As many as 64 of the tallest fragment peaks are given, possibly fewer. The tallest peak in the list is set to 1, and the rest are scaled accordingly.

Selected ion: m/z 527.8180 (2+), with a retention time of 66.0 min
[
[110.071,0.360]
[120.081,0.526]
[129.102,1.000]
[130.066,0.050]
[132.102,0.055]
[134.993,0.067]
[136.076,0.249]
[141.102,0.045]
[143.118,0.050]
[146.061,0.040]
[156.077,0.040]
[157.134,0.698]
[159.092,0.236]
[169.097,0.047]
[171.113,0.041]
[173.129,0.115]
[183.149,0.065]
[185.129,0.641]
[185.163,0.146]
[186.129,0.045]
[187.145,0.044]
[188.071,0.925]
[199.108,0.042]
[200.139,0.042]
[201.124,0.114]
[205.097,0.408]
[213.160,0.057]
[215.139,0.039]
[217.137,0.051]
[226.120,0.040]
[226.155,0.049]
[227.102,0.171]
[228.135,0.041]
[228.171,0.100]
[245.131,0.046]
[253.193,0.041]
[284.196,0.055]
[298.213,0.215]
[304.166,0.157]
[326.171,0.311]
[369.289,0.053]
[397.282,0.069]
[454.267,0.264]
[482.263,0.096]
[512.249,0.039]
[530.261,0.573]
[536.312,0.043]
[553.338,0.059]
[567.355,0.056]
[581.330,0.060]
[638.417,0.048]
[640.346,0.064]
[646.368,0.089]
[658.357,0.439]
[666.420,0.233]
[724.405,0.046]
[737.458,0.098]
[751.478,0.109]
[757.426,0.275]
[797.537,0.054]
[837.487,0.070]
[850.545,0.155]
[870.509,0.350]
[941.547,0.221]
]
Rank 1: LALVKPEVW
Certainty: high
Modified residues: none
Backbone bonds with an ion: 7 of 8
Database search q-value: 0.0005
Precursor neutral mass: 1053.621 Da
Peak labels:
* 157.13 = a(2)
* 185.13 = b(2)
* 530.26 = y(4)
* 658.36 = y(5)
* 205.10 = y(1)
* 870.51 = y(7)
* 326.17 = int. PEV
* 757.43 = y(6)
* 454.27 = int. VKPE
* 159.09 = imm(W)
* 941.55 = y(8)
* 298.21 = b(3)
* 227.10 = int. PE
* 304.17 = y(2)
* 850.55 = b(8)
* 751.48 = b(7)
* 228.17 = int. VK
* 397.28 = b(4)
* 640.35 = y(5)-H2O
* 213.16 = int. LV
* 284.20 = int. ALV
* 369.29 = a(4)
* 226.16 = int. KP
* 199.11 = int. PE-CO
* 512.25 = y(4)-H2O

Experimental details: The study covers Escherichia coli and Homo sapiens. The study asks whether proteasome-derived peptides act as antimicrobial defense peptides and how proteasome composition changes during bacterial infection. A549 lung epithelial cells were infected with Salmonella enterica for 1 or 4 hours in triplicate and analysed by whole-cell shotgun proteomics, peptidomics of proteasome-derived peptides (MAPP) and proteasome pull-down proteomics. No protease step here; the peptides were measured undigested. Setup: Orbitrap Exploris 480, HCD.